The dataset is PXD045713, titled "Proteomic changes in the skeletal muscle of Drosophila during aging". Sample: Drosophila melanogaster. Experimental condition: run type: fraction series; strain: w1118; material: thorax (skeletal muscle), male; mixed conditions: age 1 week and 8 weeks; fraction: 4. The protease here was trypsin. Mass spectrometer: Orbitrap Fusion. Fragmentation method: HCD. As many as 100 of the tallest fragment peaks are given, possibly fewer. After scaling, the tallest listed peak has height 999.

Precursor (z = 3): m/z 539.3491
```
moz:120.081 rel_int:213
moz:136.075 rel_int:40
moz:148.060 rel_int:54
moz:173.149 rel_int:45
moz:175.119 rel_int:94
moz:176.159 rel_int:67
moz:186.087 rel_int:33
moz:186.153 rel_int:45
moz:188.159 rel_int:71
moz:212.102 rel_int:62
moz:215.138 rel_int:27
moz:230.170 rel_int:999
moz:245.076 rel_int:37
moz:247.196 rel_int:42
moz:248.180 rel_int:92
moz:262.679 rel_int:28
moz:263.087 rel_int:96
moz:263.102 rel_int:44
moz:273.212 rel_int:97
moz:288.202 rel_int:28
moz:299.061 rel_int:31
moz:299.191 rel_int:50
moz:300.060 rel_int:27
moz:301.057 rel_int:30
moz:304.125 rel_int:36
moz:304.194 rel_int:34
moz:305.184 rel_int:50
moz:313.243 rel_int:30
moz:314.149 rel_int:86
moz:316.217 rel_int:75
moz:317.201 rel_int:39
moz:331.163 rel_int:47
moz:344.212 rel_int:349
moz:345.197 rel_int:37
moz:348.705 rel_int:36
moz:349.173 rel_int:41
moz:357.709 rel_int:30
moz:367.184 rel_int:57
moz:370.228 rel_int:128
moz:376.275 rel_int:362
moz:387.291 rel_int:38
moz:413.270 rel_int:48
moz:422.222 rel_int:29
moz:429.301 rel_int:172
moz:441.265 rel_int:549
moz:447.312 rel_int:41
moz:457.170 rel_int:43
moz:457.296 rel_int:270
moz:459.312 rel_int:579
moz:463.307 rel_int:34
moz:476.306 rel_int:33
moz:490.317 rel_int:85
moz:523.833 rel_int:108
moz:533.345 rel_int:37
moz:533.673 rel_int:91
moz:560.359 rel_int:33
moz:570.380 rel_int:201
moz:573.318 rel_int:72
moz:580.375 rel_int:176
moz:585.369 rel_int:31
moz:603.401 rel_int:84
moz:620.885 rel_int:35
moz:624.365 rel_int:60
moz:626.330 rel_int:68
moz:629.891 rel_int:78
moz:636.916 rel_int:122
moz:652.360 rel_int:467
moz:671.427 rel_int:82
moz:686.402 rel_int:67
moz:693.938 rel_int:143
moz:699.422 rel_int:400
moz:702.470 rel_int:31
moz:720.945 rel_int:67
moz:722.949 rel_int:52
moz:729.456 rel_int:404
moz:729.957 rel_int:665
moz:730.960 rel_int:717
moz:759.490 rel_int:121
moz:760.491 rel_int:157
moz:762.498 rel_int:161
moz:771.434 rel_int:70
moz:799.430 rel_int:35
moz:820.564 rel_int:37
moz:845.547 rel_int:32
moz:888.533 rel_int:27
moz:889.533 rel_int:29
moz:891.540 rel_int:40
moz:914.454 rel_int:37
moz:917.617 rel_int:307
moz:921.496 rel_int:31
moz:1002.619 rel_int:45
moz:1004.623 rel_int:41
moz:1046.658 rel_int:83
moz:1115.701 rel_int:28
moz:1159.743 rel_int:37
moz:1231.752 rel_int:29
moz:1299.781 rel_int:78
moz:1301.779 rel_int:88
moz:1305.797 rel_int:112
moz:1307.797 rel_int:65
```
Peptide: [TMT6plex]-NILEPSK[TMT6plex]K[TMT6plex] - 99%
Modifications: a TMT 6/10/11-plex tag on the N-terminus, a TMT 6/10/11-plex tag on K7 and a TMT 6/10/11-plex tag on K8; Calculated mass: 1615.0277 Da; Bonds covered: 6 of 7; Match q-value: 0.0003; Protein match: Intermembrane lipid transfer protein Vps13D (Vps13D, Q9VU08); Protein positions: 2088-2095; Organism: Drosophila melanogaster; Stretches of unproven order: S6-K7
What each peak is: 376.275 [y_1+] | 820.564 [y_3+] | 917.617 [y_4+] | 459.312 [y_4++] | 1046.658 [y_5+] | 523.833 [y_5++] | 1159.743 [y_6+] | 580.375 [y_6++] | 636.916 [y_7++] | 344.212 [b_1+] | 457.296 [b_2+] | 570.380 [b_3+] | 699.422 [b_4+] | 620.885 [b_7++] | 316.217 [a_1+] | 429.301 [a_2+] | 671.427 [a_4+] | 533.345 [precursor-H2O+++] | 533.673 [precursor-NH3+++] | 230.170 [cleaved tag]